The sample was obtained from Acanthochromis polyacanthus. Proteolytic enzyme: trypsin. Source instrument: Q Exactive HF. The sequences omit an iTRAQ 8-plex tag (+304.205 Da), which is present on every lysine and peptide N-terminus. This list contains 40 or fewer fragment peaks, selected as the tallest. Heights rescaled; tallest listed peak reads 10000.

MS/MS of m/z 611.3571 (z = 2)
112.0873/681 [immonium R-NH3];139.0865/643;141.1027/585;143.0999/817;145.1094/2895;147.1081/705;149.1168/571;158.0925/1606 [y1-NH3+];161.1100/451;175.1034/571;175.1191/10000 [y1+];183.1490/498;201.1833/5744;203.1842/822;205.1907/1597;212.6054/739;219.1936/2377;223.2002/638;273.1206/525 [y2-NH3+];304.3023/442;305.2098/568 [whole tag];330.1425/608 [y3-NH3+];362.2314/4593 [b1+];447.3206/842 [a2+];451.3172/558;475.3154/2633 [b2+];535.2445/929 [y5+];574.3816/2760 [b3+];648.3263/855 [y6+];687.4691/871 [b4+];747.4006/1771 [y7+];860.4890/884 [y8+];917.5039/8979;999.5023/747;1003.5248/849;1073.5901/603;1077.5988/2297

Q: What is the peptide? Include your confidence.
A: GIVISTGDR
P(correct): 99%

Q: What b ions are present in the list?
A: b1, b2, b3 and b4.

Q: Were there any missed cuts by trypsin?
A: Zero.